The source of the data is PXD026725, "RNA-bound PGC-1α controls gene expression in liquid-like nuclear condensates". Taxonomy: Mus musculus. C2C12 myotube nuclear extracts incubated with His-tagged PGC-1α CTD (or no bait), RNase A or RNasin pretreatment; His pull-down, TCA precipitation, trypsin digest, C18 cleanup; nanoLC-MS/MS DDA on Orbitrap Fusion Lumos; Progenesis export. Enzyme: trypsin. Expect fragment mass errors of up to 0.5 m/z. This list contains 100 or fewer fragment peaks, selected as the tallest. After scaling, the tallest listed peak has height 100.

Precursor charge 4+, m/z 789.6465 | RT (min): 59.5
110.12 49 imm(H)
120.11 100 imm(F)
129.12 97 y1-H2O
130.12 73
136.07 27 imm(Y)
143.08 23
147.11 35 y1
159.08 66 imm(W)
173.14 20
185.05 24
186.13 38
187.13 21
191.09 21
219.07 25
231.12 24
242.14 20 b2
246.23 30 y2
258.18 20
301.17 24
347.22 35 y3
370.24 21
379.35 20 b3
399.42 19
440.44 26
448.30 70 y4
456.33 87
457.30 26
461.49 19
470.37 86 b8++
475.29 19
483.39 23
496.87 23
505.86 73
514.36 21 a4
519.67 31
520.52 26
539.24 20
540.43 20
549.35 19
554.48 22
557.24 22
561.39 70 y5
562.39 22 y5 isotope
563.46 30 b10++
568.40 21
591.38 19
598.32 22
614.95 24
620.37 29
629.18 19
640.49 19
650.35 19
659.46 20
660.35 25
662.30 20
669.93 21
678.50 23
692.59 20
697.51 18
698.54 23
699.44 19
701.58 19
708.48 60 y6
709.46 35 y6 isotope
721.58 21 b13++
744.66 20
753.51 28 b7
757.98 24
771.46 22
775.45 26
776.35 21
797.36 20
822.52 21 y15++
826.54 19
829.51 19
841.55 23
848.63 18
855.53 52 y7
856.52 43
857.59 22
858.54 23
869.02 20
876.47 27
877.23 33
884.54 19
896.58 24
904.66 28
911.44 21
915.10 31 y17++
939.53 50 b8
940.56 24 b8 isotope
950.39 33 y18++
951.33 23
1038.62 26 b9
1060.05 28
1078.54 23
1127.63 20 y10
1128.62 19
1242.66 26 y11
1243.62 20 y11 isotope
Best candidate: LKHYGPGWVSMANAGKDTN[Deamidated]GSQFFITTVK (probable, 85%)
Calculated monoisotopic mass: 3154.5546 Da; Precursor mass error: +0.7 ppm; Bond coverage: 19 of 28; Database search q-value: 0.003; Source protein: Peptidyl-prolyl cis-trans isomerase B (Ppib, P24369); Organism: Mus musculus; Neutral mass: 3154.557 Da